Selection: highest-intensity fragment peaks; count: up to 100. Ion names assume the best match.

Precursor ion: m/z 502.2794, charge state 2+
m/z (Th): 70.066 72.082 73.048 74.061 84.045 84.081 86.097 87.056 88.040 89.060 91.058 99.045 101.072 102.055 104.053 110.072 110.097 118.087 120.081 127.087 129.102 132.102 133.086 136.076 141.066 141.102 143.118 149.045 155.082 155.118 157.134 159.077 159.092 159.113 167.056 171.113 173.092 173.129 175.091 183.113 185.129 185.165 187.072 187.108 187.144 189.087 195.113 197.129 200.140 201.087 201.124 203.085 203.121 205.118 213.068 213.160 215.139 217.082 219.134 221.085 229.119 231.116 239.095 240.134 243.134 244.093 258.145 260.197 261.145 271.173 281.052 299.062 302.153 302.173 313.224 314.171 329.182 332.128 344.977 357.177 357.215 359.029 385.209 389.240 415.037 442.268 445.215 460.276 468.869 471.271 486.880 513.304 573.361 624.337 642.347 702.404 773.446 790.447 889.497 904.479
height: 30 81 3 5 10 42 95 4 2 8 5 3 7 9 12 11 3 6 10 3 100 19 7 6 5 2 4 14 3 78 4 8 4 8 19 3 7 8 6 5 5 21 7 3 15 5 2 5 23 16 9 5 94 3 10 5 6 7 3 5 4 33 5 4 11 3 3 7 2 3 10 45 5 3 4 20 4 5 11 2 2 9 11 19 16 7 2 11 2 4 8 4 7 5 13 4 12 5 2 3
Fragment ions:
72.082: imm. V
84.045: imm. E-H2O
84.081: imm. K-NH3
86.097: imm. L/I
102.055: imm. E
104.053: imm. M
132.102: y1
203.121: a2
231.116: b2
243.134: y2-H2O
261.145: y2
302.153: b3
313.224: internal-LAK
314.171: internal-AEL
329.182: internal-AKE
332.128: internal-MAE
385.209: internal-AELA
389.240: y3
442.268: y4-H2O
445.215: internal-MAEL
460.276: y4
573.361: y5
702.404: y6
773.446: y7
904.479: y8
Top candidate: VMAELAKEL (very high)
Formula: C44H78N10O14S; Bonds covered: 8 of 8; Source protein: Glutaredoxin-3 (GLRX3, O76003); Location: 52-60; Measured neutral mass: 1002.544 Da; Residues whose order the peaks leave open: none

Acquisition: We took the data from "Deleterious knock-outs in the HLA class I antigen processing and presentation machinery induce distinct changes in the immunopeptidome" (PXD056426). Species sampled: Homo sapiens. Recorded for this sample: strain: HAP1; material: cultured cells; extract: HLA class I immunopeptides (W6/32 immunoprecipitation). The experiment did not involve protease digestion of the sample. The spectra come from Q Exactive HF, and fragmentation was by HCD.